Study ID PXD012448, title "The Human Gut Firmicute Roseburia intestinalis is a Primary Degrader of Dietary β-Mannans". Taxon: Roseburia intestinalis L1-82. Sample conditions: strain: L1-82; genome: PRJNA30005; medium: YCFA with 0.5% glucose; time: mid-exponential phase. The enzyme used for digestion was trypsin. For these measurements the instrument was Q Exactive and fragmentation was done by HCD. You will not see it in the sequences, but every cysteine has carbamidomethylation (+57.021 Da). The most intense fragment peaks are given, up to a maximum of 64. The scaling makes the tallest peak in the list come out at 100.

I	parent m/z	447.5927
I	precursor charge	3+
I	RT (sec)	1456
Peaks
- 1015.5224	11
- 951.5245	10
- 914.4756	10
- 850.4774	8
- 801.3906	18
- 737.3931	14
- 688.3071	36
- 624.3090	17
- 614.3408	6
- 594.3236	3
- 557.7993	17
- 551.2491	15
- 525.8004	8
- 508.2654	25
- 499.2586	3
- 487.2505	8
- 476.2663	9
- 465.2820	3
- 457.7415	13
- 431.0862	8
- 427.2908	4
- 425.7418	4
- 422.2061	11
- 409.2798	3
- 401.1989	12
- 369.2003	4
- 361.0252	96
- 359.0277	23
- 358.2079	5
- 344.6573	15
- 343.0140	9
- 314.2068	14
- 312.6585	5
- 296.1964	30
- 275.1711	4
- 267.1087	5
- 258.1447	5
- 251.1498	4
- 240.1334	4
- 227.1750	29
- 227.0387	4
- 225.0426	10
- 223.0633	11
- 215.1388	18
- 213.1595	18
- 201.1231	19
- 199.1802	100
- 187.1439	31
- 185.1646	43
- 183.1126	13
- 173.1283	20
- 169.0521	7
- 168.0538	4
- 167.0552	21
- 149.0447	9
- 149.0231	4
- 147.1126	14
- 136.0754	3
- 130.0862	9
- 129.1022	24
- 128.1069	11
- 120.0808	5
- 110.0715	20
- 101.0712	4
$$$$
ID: ILVTLLHEM[Oxidation]QK
Conf.: confident, 99%
Modified residues: oxidation on M9 | Formula: C60H105N15O17S | Theoretical neutral mass: 1339.7534 Da | Matched intensity: 76% | Order not fixed by the main ion series: none
Identified fragments: 199.18 [a2]; 185.16 [internal-LV-28]; 688.31 [y5]; 187.14 [internal-TL-28]; 296.20 [internal-LVT-18]; 227.18 [b2]; 508.27 [y8^2+]; 129.10 [y1-18]; 173.13 [internal-VT-28]; 110.07 [Imm-H]; 201.12 [internal-VT]; 801.39 [y6]; 213.16 [internal-LV]; 215.14 [internal-TL]; 624.31 [y5-64]; 557.80 [y9^2+]; 551.25 [y4]; 344.66 [y5^2+]; 737.39 [y6-64]; 147.11 [y1]; 314.21 [internal-LVT]; 183.11 [internal-VT-18]; 457.74 [y7^2+]; 401.20 [y6^2+]; 1015.52 [y8]; 422.21 [y3]; 951.52 [y8-64]; 914.48 [y7]; 476.27 [y8-64^2+]; 130.09 [y1-17]; 850.48 [y7-64]; 525.80 [y9-64^2+]; 487.25 [y4-64]; 614.34 [y10^2+]; 312.66 [y5-64^2+]; 358.21 [y3-64]; 258.14 [y2-17]; 267.11 [internal-HE]; 101.07 [Imm-Q]; 251.15 [internal-LH]; 275.17 [y2]; 425.74 [y7-64^2+]; 369.20 [y6-64^2+]; 427.29 [b4]; 409.28 [b4-18]; 465.28 [internal-TLLH]; 499.26 [y8-18^2+]